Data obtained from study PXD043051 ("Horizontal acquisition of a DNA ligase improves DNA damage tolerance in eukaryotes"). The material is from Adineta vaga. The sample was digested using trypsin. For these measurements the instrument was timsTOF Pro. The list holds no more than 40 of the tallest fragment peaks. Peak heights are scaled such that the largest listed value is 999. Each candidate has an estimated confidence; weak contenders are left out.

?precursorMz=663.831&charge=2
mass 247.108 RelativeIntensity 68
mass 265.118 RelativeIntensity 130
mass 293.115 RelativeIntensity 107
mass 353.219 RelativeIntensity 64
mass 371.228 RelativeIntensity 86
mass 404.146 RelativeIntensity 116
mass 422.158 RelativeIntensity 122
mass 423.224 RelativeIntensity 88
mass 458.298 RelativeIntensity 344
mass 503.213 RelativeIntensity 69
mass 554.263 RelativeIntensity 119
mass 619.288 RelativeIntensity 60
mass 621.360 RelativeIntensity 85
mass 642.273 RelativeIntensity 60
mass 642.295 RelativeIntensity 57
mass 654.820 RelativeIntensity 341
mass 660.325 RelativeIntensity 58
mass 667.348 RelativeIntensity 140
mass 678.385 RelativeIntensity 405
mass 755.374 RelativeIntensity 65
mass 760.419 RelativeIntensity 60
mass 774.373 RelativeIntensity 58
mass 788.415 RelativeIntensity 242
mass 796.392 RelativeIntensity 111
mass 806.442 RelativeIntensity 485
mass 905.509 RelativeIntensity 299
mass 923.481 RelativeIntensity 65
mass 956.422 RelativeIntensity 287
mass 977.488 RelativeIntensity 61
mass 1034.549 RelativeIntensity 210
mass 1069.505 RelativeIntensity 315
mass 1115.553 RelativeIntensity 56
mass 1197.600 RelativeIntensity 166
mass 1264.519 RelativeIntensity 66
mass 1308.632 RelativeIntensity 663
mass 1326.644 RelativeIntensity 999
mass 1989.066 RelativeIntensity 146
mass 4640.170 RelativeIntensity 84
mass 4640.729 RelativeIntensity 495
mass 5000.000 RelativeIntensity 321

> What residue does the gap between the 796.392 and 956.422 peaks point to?
A gap of 160.030 fits cysteine (C) with carbamidomethylation, residue mass 160.031.

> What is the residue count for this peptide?
It contains 10 residues.

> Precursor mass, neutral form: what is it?
1325.647 Da; that is (m/z − 1.00728) times 2.

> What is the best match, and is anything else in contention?
EKLC(cam)EIMFEK (confidence 99%)

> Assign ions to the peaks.
m/z 353.22: b(3)-H2O
m/z 371.23: b(3)
m/z 423.22: y(3)
m/z 554.26: y(4)
m/z 642.30: b(5)-H2O
m/z 654.82: precursor-H2O(2+)
m/z 667.35: y(5)
m/z 755.37: b(6)-H2O
m/z 796.39: y(6)
m/z 956.42: y(7)
m/z 1069.51: y(8)
m/z 1197.60: y(9)
m/z 1326.64: precursor

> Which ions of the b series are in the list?
b3.

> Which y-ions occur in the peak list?
y3, y4, y5, y6, y7, y8 and y9.